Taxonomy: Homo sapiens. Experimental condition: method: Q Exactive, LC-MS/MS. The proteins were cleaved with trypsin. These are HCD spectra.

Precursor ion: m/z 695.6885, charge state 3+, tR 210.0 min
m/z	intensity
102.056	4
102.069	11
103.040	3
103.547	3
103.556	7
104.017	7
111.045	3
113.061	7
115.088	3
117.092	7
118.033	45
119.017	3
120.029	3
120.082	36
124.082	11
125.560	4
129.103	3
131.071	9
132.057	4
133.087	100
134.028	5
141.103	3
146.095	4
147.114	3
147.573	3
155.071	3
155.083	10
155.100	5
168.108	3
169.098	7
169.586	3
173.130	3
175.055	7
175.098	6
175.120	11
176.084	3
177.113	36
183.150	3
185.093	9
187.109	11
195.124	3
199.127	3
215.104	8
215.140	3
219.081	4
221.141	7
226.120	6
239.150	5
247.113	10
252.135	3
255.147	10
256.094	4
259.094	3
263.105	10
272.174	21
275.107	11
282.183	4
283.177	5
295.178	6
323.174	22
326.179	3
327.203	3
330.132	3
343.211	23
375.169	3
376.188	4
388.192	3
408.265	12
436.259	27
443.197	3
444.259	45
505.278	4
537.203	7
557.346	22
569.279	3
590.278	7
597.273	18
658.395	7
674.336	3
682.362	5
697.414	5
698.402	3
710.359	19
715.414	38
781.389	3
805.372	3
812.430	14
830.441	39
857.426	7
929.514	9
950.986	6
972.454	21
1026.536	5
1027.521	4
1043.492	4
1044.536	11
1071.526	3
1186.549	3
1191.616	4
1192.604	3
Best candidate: [Carbamyl]-AAPGPALC[Carbamidomethyl]LFDVDGTLTAPR
Estimated confidence: confident
Calculated mass: 2084.0361 Da
Explained intensity: 38%
Protein's organism: Homo sapiens
Precursor neutral mass: 2084.044 Da
Order not fixed by the main ion series: A1-L9
What each peak is: y(1) 175.120 | y(2) 272.174 | y(3) 343.211 | y(4) 444.259 | y(5) 557.346 | y(6) 658.395 | y(7) 715.414 | y(8) 830.441 | y(9) 929.514 | y(10) 1044.536 | y(11) 1191.616 | y(8)-18 812.430 | y(10)-18 1026.536 | y(10)-17 1027.521 | a(3) 255.147 | internal APG 226.120 | internal PGP 252.135 | internal PAL 282.183 | internal APGP 323.174 | internal DVD 330.132 | internal LFD 376.188 | internal PGPAL 436.259 | F immonium 120.082